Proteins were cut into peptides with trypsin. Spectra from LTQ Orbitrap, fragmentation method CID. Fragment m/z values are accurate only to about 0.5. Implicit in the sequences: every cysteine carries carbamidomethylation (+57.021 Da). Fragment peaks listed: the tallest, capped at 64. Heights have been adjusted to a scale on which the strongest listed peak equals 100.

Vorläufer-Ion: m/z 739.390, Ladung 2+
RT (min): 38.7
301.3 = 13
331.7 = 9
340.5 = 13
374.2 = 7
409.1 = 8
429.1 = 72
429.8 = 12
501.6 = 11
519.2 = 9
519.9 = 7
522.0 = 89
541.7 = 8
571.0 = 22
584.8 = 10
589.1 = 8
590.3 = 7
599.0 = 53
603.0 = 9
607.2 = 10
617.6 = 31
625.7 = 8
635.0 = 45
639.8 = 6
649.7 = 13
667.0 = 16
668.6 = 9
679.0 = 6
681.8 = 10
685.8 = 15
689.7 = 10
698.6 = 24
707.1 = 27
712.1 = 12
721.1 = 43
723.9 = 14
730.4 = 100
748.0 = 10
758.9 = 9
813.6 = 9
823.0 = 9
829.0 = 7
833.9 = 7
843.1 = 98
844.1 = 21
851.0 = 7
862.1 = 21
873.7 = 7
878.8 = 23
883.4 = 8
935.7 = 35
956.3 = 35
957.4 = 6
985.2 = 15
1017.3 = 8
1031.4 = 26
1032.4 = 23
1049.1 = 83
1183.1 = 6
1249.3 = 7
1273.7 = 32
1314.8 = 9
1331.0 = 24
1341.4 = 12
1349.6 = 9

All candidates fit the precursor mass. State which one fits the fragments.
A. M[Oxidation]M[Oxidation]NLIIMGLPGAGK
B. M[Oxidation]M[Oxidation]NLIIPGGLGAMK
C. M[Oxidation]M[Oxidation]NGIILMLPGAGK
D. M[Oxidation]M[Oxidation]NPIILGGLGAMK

A = M[Oxidation]M[Oxidation]NLIIMGLPGAGK.

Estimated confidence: almost certain, 99%
Fragment ions: b3 = 409.1; y5 = 429.1; b4 = 522.0; y7 = 599.0; a5 = 607.2; b5 = 635.0; prec-H2O^2 = 730.4; b6 = 748.0; y9 = 843.1; y9 iso1 = 844.1; b7-NH3 = 862.1; y10 = 956.3; y10 iso1 = 957.4; b9-H2O = 1031.4; b9 = 1049.1